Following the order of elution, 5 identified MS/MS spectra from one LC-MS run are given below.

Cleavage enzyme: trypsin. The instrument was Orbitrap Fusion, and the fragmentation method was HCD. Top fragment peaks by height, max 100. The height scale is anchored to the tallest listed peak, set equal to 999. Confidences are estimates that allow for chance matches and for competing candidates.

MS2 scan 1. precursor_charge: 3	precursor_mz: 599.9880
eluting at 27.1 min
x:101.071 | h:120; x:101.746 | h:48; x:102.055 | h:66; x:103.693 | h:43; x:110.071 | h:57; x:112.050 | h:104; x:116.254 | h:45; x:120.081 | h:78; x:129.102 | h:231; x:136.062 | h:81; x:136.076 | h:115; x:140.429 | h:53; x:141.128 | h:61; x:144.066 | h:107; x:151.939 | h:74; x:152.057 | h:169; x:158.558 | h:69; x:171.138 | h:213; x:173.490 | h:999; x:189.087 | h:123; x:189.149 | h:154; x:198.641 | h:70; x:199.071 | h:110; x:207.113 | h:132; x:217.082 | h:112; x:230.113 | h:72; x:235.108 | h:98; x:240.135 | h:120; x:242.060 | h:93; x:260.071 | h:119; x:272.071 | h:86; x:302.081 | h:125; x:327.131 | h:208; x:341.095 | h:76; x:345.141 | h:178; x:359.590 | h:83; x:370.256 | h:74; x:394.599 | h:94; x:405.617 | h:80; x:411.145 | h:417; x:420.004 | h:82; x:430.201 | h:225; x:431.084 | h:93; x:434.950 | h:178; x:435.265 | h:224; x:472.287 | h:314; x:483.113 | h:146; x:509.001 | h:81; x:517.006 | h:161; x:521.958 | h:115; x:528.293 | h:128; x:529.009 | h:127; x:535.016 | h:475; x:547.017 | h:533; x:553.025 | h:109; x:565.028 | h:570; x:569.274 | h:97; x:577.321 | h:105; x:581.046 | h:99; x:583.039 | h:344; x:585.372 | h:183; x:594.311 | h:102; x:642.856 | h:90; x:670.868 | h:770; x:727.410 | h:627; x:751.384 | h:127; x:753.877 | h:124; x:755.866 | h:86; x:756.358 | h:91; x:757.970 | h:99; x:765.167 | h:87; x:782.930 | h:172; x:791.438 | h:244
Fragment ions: y4 472.287; y5 585.372; y12++ 670.868; y13++ 727.410; y14++ 791.438; b2 217.082; b3 345.141; y14-NH3++ 782.930; b2-H2O 199.071; b3-H2O 327.131; a2 189.087; p-NH3+++ 594.311; Imm-Q 101.071
Peptide matches:
1. DTQLGSRKPDDLPLSR 90%
Cleavages seen: 5 of 15

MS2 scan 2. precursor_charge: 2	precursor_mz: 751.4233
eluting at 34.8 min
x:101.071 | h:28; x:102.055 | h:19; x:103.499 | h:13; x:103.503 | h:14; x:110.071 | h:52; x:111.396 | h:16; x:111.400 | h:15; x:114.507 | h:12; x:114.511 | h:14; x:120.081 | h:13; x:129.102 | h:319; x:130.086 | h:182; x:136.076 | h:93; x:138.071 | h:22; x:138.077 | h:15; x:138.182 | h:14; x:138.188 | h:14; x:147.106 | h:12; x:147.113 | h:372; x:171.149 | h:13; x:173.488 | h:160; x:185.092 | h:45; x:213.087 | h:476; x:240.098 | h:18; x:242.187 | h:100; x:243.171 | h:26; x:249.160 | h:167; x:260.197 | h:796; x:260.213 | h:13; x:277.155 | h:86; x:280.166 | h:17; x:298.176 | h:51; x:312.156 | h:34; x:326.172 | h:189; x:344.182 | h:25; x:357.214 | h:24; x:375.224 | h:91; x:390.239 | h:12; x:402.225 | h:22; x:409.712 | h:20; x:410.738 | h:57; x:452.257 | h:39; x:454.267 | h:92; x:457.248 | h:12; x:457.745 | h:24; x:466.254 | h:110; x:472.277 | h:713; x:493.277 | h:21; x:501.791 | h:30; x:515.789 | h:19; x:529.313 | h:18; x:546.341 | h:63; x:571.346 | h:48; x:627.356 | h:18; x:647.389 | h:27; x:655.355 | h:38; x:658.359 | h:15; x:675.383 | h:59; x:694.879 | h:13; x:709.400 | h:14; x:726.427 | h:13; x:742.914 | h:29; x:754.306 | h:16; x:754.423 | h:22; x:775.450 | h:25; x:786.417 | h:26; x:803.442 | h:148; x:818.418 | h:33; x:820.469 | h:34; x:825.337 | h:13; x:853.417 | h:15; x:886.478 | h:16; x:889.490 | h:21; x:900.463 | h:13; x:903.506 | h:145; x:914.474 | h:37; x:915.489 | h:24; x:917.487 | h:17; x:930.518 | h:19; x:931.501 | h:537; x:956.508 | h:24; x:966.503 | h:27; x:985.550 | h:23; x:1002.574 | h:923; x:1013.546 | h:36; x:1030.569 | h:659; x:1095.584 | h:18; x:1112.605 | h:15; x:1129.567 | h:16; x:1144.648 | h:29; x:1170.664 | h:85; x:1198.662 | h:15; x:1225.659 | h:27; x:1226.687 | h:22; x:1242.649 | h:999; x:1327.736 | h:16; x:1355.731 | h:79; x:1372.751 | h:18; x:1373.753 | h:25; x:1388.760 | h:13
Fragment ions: y1 147.113; y2 260.197; y3 375.224; y4 472.277; y5 571.346; y8 956.508; y9 1112.605; y11 1388.760; y11++ 694.879; b2 277.155; b3 390.239; b4 546.341; b5 675.383; b6 803.442; b6++ 402.225; b7 931.501; b7++ 466.254; b8 1030.569; b8++ 515.789; b10 1242.649; b11 1355.731; y1-H2O 129.102; y1-NH3 130.086; y2-H2O 242.187; y2-NH3 243.171; y3-H2O 357.214; y4-H2O 454.267; y9-NH3 1095.584; b4-NH3 529.313; b5-NH3 658.359; b6-NH3 786.417; b7-NH3 914.474; b7-H2O++ 457.248; b7-NH3++ 457.745; b8-NH3 1013.546; a2 249.160; a5 647.389; a6 775.450; a7 903.506; a8 1002.574; a11 1327.736; p-NH3++ 742.914; int PD-CO 185.092; int PD 213.087; int VPD 312.156; int PDL 326.172; Imm-Q 101.071; Imm-E 102.055; Imm-Y 136.076
Peptide matches:
1. LYLREQQVPDLK 99%
Cleavages seen: 11 of 11

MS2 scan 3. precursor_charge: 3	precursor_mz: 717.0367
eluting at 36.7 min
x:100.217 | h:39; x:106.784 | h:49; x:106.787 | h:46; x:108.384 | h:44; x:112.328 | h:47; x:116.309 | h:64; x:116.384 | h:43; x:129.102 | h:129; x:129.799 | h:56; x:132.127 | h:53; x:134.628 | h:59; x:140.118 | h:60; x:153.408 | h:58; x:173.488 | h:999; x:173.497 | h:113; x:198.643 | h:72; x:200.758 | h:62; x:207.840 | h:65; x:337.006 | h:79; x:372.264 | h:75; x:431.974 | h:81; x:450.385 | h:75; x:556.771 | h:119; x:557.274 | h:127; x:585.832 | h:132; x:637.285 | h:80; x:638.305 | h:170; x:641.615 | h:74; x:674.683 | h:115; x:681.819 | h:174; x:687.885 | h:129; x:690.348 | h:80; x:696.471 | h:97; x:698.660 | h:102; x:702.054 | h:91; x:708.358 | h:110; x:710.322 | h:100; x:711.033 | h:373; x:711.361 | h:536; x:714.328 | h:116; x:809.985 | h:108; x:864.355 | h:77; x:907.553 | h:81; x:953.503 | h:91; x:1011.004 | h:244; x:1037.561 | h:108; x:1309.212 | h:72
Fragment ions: y9 1037.561; y17++ 1011.004; b9++ 556.771; b10++ 638.305; b11++ 681.819; b12++ 710.322; y1-H2O 129.102; p-H2O+++ 711.033; p-NH3+++ 711.361; b9++ 13C 557.274
Peptide matches:
1. KDFDHINLEYSGLEKVNK 90%
Cleavages seen: 5 of 17

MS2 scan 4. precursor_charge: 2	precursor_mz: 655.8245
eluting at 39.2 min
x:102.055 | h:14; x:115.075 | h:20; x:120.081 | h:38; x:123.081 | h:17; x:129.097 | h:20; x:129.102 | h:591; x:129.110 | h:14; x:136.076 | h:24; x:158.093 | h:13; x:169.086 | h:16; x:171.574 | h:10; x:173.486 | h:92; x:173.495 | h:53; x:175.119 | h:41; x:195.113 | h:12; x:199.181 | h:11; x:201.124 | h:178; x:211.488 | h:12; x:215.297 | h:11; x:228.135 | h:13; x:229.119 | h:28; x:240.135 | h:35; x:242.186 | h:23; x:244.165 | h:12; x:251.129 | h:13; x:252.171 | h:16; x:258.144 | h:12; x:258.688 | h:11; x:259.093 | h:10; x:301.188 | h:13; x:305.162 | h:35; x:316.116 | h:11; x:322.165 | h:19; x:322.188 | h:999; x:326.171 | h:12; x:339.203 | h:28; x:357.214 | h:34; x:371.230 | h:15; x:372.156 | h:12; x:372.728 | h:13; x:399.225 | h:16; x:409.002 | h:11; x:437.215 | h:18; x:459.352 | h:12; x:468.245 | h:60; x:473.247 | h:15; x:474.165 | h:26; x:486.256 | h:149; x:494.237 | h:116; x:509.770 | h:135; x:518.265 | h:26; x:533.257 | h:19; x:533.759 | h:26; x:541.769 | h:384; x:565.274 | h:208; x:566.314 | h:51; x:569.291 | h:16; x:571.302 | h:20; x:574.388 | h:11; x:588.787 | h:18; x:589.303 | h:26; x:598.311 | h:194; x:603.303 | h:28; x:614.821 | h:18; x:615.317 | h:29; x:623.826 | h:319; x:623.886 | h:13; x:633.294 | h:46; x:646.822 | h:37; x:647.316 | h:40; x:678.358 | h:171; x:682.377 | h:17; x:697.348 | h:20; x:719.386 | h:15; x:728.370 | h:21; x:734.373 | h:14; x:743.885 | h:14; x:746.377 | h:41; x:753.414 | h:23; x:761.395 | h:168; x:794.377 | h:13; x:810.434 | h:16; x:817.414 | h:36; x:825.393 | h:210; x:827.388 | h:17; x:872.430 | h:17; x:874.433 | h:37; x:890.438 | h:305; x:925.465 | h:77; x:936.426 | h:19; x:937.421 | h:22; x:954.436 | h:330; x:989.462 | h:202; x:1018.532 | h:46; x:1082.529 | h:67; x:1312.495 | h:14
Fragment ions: y1 175.119; y2 322.188; y3 437.215; y4 494.237; y5 565.274; y6 678.358; y7 825.393; y8 954.436; y9 1082.529; y9++ 541.769; y10++ 598.311; b2 229.119; b3 357.214; b4 486.256; b5 633.294; b6 746.377; b7 817.414; b8 874.433; b9 989.462; y1-NH3 158.093; y2-NH3 305.162; y7-CH4SO 761.395; y8-CH4SO 890.438; y8-H2O 936.426; y9-CH4SO 1018.532; y9-CH4SO++ 509.770; y9-NH3++ 533.257; y10-CH4SO++ 566.314; y10-H2O++ 589.303; b3-H2O 339.203; b4-H2O 468.245; b5-CH4SO 569.291; b6-CH4SO 682.377; b6-H2O 728.370; b7-CH4SO 753.414; b8-CH4SO 810.434; b9-CH4SO 925.465; a2 201.124; p-CH4SO++ 623.826; p-H2O++ 646.822; p-NH3++ 647.316; int KE-H2O 240.135; int LK 242.186; int KE 258.144; int LKE 371.230; int LKEM(ox) 518.265; Imm-E 102.055; Imm-F 120.081
Peptide matches:
1. DLKEM(ox)LAGDFR 99%
Cleavages seen: 10 of 10

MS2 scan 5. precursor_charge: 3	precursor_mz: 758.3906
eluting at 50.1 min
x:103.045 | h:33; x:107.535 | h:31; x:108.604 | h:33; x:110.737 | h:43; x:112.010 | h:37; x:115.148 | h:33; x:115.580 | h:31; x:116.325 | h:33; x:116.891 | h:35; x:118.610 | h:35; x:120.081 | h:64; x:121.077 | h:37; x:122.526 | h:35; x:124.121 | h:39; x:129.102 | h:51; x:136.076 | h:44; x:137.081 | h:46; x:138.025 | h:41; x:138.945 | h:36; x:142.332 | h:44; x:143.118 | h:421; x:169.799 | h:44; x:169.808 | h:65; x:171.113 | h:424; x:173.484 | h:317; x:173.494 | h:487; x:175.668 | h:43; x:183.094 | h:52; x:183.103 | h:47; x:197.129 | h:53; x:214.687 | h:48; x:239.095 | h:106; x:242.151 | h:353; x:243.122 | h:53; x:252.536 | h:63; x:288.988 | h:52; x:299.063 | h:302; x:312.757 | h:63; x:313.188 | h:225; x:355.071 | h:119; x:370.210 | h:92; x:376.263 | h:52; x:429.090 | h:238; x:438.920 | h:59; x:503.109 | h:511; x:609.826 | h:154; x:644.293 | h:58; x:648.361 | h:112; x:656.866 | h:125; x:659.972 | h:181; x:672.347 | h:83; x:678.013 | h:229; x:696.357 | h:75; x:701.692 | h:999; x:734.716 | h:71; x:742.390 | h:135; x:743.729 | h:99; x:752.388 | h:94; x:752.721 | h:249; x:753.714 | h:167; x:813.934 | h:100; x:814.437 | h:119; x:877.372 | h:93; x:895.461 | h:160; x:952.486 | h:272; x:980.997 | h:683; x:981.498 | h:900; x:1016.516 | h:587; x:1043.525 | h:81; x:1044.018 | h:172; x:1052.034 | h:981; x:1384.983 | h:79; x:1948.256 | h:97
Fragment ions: y14++ 813.934; y15++ 895.461; y16++ 952.486; y17++ 980.997; y18++ 1016.516; y18+++ 678.013; y19++ 1052.034; y19+++ 701.692; y20+++ 734.716; b2 171.113; b3 242.151; b4 313.188; b5 370.210; b9 877.372; y1-H2O 129.102; y19-NH3++ 1043.525; a2 143.118; p-H2O+++ 752.388; p-NH3+++ 752.721; Imm-Y 136.076; y14++ 13C 814.437; y17++ 13C 981.498; y19-NH3++ 13C 1044.018
Peptide matches:
1. AVAAGNYDDAAKALLAYYREK 90%
Cleavages seen: 8 of 20